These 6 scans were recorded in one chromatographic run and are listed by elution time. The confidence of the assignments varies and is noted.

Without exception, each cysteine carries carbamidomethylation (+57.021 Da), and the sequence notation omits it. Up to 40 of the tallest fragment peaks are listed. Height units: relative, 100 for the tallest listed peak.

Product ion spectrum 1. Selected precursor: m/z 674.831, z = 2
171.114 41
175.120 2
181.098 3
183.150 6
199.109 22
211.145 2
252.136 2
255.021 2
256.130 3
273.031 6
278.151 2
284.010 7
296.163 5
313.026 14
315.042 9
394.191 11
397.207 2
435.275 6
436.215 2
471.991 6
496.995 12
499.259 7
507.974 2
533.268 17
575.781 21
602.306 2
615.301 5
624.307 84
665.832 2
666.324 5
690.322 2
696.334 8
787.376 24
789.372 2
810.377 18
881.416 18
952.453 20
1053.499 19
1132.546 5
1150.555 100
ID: TPPTAANYPSSSR
Confidence in the match: firm
Explained peaks: 171.114 (a2) | 175.120 (y1) | 181.098 (b2-H2O) | 199.109 (b2) | 278.151 (b3-H2O) | 296.163 (b3) | 397.207 (b4) | 436.215 (y4) | 533.268 (y5) | 575.781 (y11²⁺) | 615.301 (y12-H2O²⁺) | 624.307 (y12²⁺) | 665.832 (precursor-H2O²⁺) | 666.324 (precursor-NH3²⁺) | 696.334 (y6) | 810.377 (y7) | 881.416 (y8) | 952.453 (y9) | 1053.499 (y10) | 1132.546 (y11-H2O) | 1150.555 (y11)

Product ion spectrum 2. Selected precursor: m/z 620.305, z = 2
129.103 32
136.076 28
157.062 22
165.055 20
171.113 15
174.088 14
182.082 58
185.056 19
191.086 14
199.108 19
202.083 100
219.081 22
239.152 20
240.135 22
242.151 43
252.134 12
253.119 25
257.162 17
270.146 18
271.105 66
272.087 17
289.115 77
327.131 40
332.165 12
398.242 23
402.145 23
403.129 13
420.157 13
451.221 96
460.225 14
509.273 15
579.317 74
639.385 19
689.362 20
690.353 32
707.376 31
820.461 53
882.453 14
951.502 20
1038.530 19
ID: SNSMLQKPTAY
Confidence in the match: good
Explained peaks: 136.076 (imm(Y)) | 171.113 (internal-PT-CO) | 174.088 (a2) | 182.082 (y1) | 185.056 (b2-NH3) | 191.086 (internal-SM-CO) | 199.108 (internal-PT) | 202.083 (b2) | 219.081 (internal-SM) | 242.151 (internal-LQ) | 252.134 (internal-PTA-H2O) | 253.119 (y2) | 257.162 (internal-QK) | 270.146 (internal-PTA) | 271.105 (b3-H2O) | 272.087 (b3-NH3) | 289.115 (b3) | 332.165 (internal-SML) | 398.242 (internal-KPTA) | 402.145 (b4-H2O) | 403.129 (b4-NH3) | 420.157 (b4) | 451.221 (y4) | 460.225 (internal-SMLQ) | 579.317 (y5) | 689.362 (y6-H2O) | 690.353 (y6-NH3) | 707.376 (y6) | 820.461 (y7) | 951.502 (y8) | 1038.530 (y9)

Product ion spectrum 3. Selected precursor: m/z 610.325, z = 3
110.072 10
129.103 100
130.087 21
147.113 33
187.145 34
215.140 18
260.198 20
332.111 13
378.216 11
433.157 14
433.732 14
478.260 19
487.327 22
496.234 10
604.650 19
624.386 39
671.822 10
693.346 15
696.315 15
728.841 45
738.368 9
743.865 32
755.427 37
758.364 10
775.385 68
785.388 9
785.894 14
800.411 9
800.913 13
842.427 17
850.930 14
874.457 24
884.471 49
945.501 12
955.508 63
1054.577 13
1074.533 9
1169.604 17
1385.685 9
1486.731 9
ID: KTITSEDVAEMHNILK
Confidence in the match: firm
Explained peaks: 110.072 (imm(H)) | 129.103 (y1-H2O) | 130.087 (y1-NH3) | 147.113 (y1) | 187.145 (y3²⁺) | 215.140 (internal-TI) | 260.198 (y2) | 332.111 (internal-SED) | 378.216 (y6²⁺) | 433.157 (internal-TSED) | 433.732 (y7-H2O²⁺) | 478.260 (y8²⁺) | 487.327 (y4) | 496.234 (internal-MHNI) | 604.650 (precursor-NH3³⁺) | 624.386 (y5) | 671.822 (b12²⁺) | 693.346 (y12²⁺) | 728.841 (b13²⁺) | 743.865 (y13²⁺) | 755.427 (y6) | 758.364 (b7-NH3) | 775.385 (b7) | 785.388 (b14²⁺) | 785.894 (b14²⁺ isotope) | 800.411 (y14²⁺) | 800.913 (y14²⁺ isotope) | 842.427 (y15-NH3²⁺) | 850.930 (y15²⁺) | 874.457 (b8) | 884.471 (y7) | 945.501 (b9) | 955.508 (y8) | 1054.577 (y9) | 1074.533 (b10) | 1169.604 (y10) | 1385.685 (y12) | 1486.731 (y13)

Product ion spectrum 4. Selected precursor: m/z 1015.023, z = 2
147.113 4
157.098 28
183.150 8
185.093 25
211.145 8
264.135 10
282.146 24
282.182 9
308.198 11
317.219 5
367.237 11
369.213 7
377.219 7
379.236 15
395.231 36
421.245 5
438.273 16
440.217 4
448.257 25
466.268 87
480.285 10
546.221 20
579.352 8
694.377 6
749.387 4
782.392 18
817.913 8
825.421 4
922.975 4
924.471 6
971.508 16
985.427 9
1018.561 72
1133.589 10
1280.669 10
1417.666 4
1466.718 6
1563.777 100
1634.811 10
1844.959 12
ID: SPPLAPGEFDPNIDVYGIK
Confidence in the match: firm
Explained peaks: 147.113 (y1) | 157.098 (a2) | 183.150 (internal-PL-CO) | 185.093 (b2) | 211.145 (internal-PL) | 264.135 (b3-H2O) | 282.146 (b3) | 282.182 (internal-PLA) | 308.198 (internal-PPL) | 317.219 (y3) | 367.237 (a4) | 377.219 (b4-H2O) | 379.236 (internal-PPLA) | 395.231 (b4) | 438.273 (a5) | 440.217 (internal-DPNI) | 448.257 (b5-H2O) | 466.268 (b5) | 480.285 (y4) | 546.221 (internal-PGEFD) | 579.352 (y5) | 694.377 (y6) | 749.387 (b8) | 782.392 (y14²⁺) | 817.913 (y15²⁺) | 922.975 (y17²⁺) | 971.508 (y18²⁺) | 1018.561 (y9) | 1133.589 (y10) | 1466.718 (y13) | 1563.777 (y14) | 1634.811 (y15) | 1844.959 (y17)

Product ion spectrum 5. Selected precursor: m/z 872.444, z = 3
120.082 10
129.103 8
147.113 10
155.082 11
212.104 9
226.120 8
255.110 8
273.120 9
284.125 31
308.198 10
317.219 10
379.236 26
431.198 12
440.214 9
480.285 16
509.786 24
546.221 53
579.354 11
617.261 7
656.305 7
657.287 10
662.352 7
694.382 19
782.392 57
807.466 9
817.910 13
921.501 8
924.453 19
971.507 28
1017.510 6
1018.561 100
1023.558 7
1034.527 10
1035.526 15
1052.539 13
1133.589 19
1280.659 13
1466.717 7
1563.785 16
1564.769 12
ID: GNTLNSSPPLAPGEFDPNIDVYGIK
Confidence in the match: firm
Explained peaks: 120.082 (imm(F)) | 129.103 (y1-H2O) | 147.113 (y1) | 155.082 (internal-PG) | 212.104 (internal-PN) | 226.120 (internal-APG) | 255.110 (b3-H2O) | 273.120 (b3) | 284.125 (internal-PGE) | 308.198 (internal-PPL) | 317.219 (y3) | 379.236 (internal-PPLA) | 431.198 (internal-PGEF) | 440.214 (internal-DPNI) | 480.285 (y4) | 509.786 (y9²⁺) | 546.221 (internal-PGEFD) | 579.354 (y5) | 656.305 (b7-H2O) | 657.287 (b7-NH3) | 694.382 (y6) | 782.392 (y14²⁺) | 807.466 (y7) | 817.910 (y15²⁺) | 921.501 (y8) | 971.507 (y18²⁺) | 1018.561 (y9) | 1034.527 (b11-H2O) | 1035.526 (b11-NH3) | 1052.539 (b11) | 1133.589 (y10) | 1280.659 (y11) | 1466.717 (y13) | 1563.785 (y14)

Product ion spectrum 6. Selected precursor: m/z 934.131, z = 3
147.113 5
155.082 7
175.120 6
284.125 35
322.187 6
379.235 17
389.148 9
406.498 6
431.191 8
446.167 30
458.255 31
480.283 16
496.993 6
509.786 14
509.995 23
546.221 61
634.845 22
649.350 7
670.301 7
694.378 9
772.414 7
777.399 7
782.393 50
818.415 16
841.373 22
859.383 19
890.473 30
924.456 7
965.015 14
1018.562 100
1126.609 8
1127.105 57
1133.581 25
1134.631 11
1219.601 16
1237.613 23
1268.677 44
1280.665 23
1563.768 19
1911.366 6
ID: SPGNTLN[+0.9840]SSPPLAPGEFDPNIDVYGIK
Confidence in the match: tentative
Not ruled out: SPGN[+0.9840]TLNSSPPLAPGEFDPNIDVYGIK [tentative]
The peaks do not settle the modification site.
Explained peaks (best match): 147.113 (y1) | 155.082 (internal-PG) | 284.125 (internal-PGE) | 379.235 (internal-PPLA) | 431.191 (internal-PGEF) | 480.283 (y4) | 509.786 (y9²⁺) | 546.221 (internal-PGEFD) | 694.378 (y6) | 782.393 (y14²⁺) | 841.373 (b9-H2O) | 859.383 (b9) | 1018.562 (y9) | 1133.581 (y10) | 1219.601 (b13-H2O) | 1237.613 (b13) | 1280.665 (y11) | 1563.768 (y14)

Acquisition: Sample origin: Homo sapiens. The peptide ions were fragmented by HCD.